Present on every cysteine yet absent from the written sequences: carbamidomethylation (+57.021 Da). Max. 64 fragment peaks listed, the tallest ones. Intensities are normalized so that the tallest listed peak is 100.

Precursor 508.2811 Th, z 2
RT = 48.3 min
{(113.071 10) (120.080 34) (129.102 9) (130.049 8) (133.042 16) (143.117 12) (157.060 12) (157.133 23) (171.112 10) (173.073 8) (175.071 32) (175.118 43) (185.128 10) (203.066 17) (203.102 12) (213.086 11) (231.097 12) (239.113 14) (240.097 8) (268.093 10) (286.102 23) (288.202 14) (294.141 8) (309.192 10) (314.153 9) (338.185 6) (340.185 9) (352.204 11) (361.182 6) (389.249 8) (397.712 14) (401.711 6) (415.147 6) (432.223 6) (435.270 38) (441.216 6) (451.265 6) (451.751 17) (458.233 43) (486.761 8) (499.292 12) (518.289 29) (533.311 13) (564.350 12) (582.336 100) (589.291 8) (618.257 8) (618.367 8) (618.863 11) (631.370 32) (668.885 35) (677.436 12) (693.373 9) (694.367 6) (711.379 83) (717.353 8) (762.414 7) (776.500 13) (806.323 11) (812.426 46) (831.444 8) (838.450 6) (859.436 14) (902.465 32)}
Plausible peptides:
1. LAS(-h2o)MLETLR - 0.90
Chemical formula: C44H78N12O13S
Theoretical neutral mass: 1014.5532 Da
Bonds covered: 8 of 8
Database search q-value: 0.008
Taxon: Homo sapiens
Identified fragments:
{(113.071 10) [?] (120.080 34) [?] (129.102 9) [?] (130.049 8) [?] (133.042 16) [?] (143.117 12) [?] (157.060 12) [?] (157.133 23) [a2] (171.112 10) [?] (173.073 8) [?] (175.071 32) [?] (175.118 43) [y1] (185.128 10) [b2] (203.066 17) [?] (203.102 12) [?] (213.086 11) [?] (231.097 12) [?] (239.113 14) [?] (240.097 8) [?] (268.093 10) [?] (286.102 23) [?] (288.202 14) [y2] (294.141 8) [?] (309.192 10) [?] (314.153 9) [S(-h2o)ML internal] (338.185 6) [?] (340.185 9) [?] (352.204 11) [?] (361.182 6) [?] (389.249 8) [y3] (397.712 14) [?] (401.711 6) [?] (415.147 6) [?] (432.223 6) [?] (435.270 38) [?] (441.216 6) [?] (451.265 6) [?] (451.751 17) [y8^2] (458.233 43) [?] (486.761 8) [?] (499.292 12) [?] (518.289 29) [y4] (533.311 13) [?] (564.350 12) [?] (582.336 100) [?] (589.291 8) [?] (618.257 8) [?] (618.367 8) [?] (618.863 11) [?] (631.370 32) [y5] (668.885 35) [?] (677.436 12) [?] (693.373 9) [?] (694.367 6) [?] (711.379 83) [?] (717.353 8) [?] (762.414 7) [y6] (776.500 13) [?] (806.323 11) [?] (812.426 46) [?] (831.444 8) [y7] (838.450 6) [?] (859.436 14) [?] (902.465 32) [y8]}

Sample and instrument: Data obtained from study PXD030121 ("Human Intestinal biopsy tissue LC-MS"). organism=Homo sapiens. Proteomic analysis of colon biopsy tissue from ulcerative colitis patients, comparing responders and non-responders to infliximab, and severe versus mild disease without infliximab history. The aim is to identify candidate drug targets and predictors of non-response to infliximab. The sample: material: colon biopsy tissue; clinical group: severe ulcerative colitis; treatment: none (no infliximab history). For digestion, trypsin was used. The mass spectrometer used was Orbitrap Exploris 480, with HCD as the fragmentation method.